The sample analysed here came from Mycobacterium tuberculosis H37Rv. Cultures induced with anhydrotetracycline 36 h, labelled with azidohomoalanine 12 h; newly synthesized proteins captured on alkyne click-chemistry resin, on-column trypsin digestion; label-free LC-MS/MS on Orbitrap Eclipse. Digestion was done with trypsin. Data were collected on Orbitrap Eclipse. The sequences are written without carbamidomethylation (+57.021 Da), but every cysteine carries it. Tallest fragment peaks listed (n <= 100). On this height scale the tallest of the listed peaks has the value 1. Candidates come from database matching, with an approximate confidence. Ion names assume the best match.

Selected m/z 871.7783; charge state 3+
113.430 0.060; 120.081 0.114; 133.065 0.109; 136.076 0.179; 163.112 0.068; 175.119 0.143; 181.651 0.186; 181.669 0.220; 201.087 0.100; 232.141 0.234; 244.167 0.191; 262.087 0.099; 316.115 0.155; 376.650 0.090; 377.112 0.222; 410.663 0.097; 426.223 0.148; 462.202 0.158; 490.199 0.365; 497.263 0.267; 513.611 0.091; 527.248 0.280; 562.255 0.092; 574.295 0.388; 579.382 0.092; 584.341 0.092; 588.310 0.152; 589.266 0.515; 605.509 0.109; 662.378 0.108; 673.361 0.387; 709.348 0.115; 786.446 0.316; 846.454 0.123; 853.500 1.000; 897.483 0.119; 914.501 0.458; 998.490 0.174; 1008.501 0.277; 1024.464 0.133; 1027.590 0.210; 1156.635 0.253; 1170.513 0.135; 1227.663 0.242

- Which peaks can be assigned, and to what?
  {"175.119": "y1 +R", "232.141": "y2 +G", "574.295": "y5 +NEV", "673.361": "y6 +V", "786.446": "y7 +L", "914.501": "y8 +Q", "1027.590": "y9 +I", "1156.635": "y10 +E", "1227.663": "y11 +A", "262.087": "b2 +NM(ox)", "377.112": "b3 +D", "490.199": "b4 +L", "589.266": "b5 +V", "897.483": "y8-NH3", "709.348": "b7-CH4SO", "462.202": "a4", "201.087": "internal AE", "527.248": "internal PSNID"}

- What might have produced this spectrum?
  NM(ox)DLVPSNIDLSAAEIQLVNEVGR
Posterior probability: 99%

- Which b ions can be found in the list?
  b2, b3, b4 and b5.